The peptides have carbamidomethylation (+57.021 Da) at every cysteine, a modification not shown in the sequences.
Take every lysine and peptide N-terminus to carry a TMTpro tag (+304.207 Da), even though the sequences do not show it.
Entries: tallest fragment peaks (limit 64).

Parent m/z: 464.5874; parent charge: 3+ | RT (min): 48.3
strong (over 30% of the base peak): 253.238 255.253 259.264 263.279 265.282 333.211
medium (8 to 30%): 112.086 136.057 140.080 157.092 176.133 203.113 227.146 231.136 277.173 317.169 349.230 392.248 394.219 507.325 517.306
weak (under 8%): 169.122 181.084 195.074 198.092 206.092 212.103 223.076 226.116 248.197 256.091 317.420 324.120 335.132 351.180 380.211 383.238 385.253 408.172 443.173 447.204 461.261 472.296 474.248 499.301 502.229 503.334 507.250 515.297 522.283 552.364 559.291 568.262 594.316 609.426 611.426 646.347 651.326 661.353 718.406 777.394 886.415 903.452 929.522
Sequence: SPQEETLQR, 0.90
Chemical formula: C52[13C]7H99N15[15N]2O21
Order taken from the database: Q3-E4, T6-R9
Peaks accounted for: 112.086: imm(R-NH3); 392.248: b1; 499.301: y4-H2O; 517.306: y4; 646.347: y5; 886.415: y7-NH3; 903.452: y7

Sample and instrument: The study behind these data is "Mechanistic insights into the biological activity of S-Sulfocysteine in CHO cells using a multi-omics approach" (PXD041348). The sample under study is from Cricetulus griseus. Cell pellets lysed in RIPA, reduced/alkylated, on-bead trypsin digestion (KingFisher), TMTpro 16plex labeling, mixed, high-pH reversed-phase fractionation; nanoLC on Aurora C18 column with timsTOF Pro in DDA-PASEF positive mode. The peptides result from digestion with trypsin. Recorded on timsTOF Pro.